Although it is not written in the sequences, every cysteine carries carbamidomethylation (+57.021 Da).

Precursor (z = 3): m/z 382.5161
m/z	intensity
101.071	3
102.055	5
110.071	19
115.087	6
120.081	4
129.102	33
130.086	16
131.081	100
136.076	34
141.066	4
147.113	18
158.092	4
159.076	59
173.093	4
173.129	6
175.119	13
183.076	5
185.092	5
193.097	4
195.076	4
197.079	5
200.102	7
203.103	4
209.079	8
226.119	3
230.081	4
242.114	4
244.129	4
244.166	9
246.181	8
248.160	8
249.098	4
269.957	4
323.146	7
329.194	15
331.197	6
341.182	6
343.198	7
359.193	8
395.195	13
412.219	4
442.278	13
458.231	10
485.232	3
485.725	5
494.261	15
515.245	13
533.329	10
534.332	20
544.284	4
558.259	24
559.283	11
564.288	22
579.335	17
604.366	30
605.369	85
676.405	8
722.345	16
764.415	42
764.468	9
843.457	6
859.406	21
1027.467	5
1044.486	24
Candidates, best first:
1. TGQHYTEGPR (0.99)
Formula: C48H72N16O17
Calculated mass: 1144.5261 Da
Precursor mass error: +0.3 ppm
Intensity explained: 40%
Bond coverage: 8 of 9
Observed mass: 1144.526 Da
Order not fixed by the main ion series: G8-P9
Peaks accounted for: y1 at 175.119 | y3 at 329.194 | y4 at 458.231 | y5 at 559.283 | y6 at 722.345 | y7 at 859.406 | y9 at 1044.486 | b2 at 159.076 | y1-NH3 at 158.092 | y8-H2O++ at 485.232 | y8-NH3++ at 485.725 | y9-NH3 at 1027.467 | b2-H2O at 141.066 | a2 at 131.081 | internal GQH at 323.146 | immonium Q at 101.071 | immonium E at 102.055 | immonium H at 110.071 | immonium Y at 136.076

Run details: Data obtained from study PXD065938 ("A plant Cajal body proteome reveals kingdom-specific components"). Derived from Nicotiana benthamiana. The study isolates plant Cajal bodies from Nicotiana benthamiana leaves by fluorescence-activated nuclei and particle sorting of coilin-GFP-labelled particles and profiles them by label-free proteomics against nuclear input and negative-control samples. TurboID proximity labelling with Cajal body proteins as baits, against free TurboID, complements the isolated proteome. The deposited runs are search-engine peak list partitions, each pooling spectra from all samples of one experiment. Recorded for this sample: material: leaf nuclear fractions and isolated Cajal bodies; extract: fluorescence-activated sorted nuclei and particles, crosslink reversed; method: label-free, Orbitrap Exploris 480, top20 HCD; pooled peak list. The enzyme used for digestion was trypsin. The software merged each recognised isotope cluster into one peak at charge 1.